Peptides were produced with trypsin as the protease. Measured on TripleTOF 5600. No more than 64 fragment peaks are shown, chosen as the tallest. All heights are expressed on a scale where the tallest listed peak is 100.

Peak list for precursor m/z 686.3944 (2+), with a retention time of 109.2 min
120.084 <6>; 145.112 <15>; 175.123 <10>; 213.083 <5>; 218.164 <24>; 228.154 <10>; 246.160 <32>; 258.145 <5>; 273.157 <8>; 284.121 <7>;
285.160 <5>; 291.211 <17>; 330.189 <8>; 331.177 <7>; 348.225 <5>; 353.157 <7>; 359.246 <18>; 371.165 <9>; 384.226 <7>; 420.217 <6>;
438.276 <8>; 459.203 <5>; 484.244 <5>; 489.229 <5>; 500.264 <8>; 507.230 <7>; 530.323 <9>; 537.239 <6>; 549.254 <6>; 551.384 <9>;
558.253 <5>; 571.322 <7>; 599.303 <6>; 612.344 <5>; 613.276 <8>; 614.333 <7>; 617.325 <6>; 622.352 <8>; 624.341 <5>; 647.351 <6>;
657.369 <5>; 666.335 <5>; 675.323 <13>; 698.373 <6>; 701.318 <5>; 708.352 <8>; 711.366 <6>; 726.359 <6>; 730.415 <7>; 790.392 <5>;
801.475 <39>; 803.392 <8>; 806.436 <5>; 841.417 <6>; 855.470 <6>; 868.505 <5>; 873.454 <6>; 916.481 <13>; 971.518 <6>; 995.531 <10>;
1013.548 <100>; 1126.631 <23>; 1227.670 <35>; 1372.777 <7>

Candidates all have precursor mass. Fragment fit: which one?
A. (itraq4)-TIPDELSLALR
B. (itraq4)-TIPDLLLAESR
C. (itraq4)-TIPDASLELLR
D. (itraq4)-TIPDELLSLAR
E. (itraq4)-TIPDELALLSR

Candidate C. Matched b and y ions per candidate: 6 for A, 6 for B, 8 for C, 6 for D and 6 for E.

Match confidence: 99%
Ion assignments: [(218.164, "a1"), (246.160, "b1"), (284.121, "internal PDA"), (359.246, "b2"), (438.276, "b3-H2O"), (530.323, "y4"), (571.322, "b4"), (613.276, "internal PDASLE"), (624.341, "b5-H2O"), (711.366, "b6-H2O"), (801.475, "y7"), (971.518, "b8"), (1013.548, "y9"), (1126.631, "y10")]